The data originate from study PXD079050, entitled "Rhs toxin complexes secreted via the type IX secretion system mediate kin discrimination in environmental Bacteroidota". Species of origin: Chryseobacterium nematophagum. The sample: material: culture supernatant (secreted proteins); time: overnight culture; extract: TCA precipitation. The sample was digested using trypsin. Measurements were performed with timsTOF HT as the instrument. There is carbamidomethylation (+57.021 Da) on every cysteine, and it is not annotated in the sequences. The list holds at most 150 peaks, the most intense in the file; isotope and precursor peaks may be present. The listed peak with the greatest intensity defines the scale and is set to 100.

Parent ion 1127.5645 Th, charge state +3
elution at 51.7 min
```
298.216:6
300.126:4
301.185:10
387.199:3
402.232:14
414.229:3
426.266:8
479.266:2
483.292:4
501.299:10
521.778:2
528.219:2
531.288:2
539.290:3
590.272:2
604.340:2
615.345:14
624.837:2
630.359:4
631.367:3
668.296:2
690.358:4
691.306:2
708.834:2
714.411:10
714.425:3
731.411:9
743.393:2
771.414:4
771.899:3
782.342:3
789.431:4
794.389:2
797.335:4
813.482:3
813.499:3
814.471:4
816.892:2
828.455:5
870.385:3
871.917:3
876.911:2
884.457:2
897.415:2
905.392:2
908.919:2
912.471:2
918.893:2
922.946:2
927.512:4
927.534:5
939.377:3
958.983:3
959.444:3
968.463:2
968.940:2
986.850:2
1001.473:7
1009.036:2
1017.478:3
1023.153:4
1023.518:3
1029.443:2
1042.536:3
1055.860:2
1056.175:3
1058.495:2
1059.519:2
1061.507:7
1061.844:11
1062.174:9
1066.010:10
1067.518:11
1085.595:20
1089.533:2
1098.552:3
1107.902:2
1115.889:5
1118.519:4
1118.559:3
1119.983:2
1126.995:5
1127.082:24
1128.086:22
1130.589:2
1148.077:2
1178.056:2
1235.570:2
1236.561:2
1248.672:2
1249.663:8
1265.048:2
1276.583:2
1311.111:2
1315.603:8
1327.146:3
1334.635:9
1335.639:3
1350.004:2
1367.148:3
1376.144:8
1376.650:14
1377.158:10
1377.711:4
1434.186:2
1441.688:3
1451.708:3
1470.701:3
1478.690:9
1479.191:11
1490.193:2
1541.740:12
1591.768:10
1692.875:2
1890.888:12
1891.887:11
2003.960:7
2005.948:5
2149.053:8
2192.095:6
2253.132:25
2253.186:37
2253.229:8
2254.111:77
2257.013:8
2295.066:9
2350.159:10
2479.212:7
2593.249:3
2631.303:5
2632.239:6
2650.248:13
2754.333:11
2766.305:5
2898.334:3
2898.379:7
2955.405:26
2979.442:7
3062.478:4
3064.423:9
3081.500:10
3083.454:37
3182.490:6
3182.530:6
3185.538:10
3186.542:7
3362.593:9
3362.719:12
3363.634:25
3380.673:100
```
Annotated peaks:
b3 298.22
y3 301.19
y4 402.23
b4 426.27
b5 483.29
y5 501.30
y7 615.35
y13 2+ 624.84
b6 630.36
b6 M+1 631.37
y8 714.41
b7 731.41
b8-NH3 771.41
y9 813.48
b17-NH3 2+ 871.92
b9-H2O 884.46
y10 927.53
b20-NH3 2+ 1058.50
y31 3+ 1061.51
y31 3+ M+1 1061.84
y31 3+ M+2 1062.17
y12 1085.60
y13 1248.67
y27-H2O 2+ 1367.15
y27 2+ 1376.14
y27 2+ M+1 1376.65
y27 2+ M+2 1377.16
y14 1377.71
b29 2+ 1490.19
y31 2+ 1591.77
b18 1890.89
b18 M+1 1891.89
b19 2003.96
y21 2192.10
y23 2350.16
y24 2479.21
y25 2593.25
y26-H2O 2632.24
y26 2650.25
b26 2766.31
y28 2898.38
y29 2955.41
b29 2979.44
b30-H2O 3062.48
y30 3083.45
y31 3182.53
parent 3380.67
Candidates:
#1 VVVQGFTGNEGTFHASQMIEYGTNVVGGVTPGK: 99%
Formula: C149H230N40O48S
Calculated mass: 3379.6507 Da
Precursor error: +6.2 ppm
Share of listed intensity explained: 44%
Bond coverage: 21 of 32
From protein: Succinate--CoA ligase [ADP-forming] subunit alpha (sucD, A0A3M7LBH3)
Species: Chryseobacterium nematophagum
Order not shown by the fragments: G11-T12, F13-M18, G22-T23, P31-K33